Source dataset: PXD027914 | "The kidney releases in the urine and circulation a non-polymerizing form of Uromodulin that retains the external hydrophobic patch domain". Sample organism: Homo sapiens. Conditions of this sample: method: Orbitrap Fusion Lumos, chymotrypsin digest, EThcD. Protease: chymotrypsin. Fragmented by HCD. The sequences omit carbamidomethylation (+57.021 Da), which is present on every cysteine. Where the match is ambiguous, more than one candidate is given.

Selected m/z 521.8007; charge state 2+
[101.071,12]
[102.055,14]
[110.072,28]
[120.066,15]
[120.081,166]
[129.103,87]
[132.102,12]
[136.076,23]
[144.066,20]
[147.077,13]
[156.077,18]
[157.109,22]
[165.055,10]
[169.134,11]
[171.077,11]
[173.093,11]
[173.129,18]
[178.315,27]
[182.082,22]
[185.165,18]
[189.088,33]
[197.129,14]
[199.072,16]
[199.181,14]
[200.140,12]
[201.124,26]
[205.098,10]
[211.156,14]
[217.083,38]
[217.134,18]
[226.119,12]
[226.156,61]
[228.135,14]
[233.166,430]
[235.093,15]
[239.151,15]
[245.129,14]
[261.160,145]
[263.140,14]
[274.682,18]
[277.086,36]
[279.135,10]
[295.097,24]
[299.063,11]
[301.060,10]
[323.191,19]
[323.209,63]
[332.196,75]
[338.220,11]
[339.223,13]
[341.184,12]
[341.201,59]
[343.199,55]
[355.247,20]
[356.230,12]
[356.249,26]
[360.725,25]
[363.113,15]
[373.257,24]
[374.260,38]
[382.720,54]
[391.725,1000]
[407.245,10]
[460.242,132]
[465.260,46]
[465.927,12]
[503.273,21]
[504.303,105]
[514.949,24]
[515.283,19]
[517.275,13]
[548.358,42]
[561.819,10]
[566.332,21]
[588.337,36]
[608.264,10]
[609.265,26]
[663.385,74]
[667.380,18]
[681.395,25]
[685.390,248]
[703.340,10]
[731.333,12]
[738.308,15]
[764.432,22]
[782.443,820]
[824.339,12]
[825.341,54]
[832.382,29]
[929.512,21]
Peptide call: LFPPKPKDT
Estimated probability: 0.50
Runners-up: IFPPKPKDT (confidence 0.50)
Precursor neutral mass: 1041.587 Da
Marked peaks (top candidate): y1-H2O 102.06 | y1 120.07 | imm F 120.08 | y2-H2O 217.08 | FP-CO internal 217.13 | PK internal 226.16 | a2 233.17 | y2 235.09 | FP internal 245.13 | b2 261.16 | PPK internal 323.21 | b6-NH3 2+ 332.20 | PKD internal 341.18 | y6 2+ 343.20 | y7-H2O 2+ 382.72 | y7 2+ 391.73 | y4 460.24 | y8 2+ 465.26 | PPKPK internal 548.36 | b5-NH3 566.33 | y5 588.34 | b6-NH3 663.39 | y6-H2O 667.38 | y6 685.39 | y7-H2O 764.43 | y7 782.44 | y8 929.51